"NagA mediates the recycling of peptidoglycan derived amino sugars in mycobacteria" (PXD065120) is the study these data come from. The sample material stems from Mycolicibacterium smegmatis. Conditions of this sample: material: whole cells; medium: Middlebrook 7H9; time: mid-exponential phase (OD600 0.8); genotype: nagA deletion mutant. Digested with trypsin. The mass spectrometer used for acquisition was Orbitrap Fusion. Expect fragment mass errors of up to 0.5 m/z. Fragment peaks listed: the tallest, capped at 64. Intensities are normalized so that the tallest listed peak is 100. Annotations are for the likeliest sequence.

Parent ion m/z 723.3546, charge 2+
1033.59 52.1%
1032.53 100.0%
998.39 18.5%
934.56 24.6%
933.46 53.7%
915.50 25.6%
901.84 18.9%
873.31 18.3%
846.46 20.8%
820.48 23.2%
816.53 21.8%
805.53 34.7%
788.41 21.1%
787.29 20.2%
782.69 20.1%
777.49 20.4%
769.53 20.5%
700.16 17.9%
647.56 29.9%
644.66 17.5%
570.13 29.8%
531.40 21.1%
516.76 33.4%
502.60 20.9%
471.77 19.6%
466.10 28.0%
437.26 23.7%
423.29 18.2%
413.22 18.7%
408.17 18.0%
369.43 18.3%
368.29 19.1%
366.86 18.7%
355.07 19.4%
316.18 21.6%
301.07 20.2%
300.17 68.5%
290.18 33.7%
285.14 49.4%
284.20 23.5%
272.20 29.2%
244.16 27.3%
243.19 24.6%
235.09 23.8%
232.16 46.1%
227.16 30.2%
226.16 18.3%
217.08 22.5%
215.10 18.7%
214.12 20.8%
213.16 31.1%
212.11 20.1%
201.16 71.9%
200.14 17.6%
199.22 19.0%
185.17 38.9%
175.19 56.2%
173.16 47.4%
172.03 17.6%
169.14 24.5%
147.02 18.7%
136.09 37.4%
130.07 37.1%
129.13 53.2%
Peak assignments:
* 175.19 = y1+ +R
* 290.18 = y2+ +D
* 788.41 = y8+
* 1032.53 = y10+ +PF
* 516.76 = y10++
* 285.14 = b3+ +LNG
* 272.20 = y2-H2O+
* 1033.59 = y10+ isotope
Proposed peptide: LNGEPFAVAAADDR
Est. probability: 0.90
Other possibilities: none close
Formula: C62H96N18O22
Calculated mass: 1444.6947 Da
Intensity explained: 20%
Bonds covered: 5 of 13
Residues the ladder does not order: L1-G3, P5-F6, A7-D12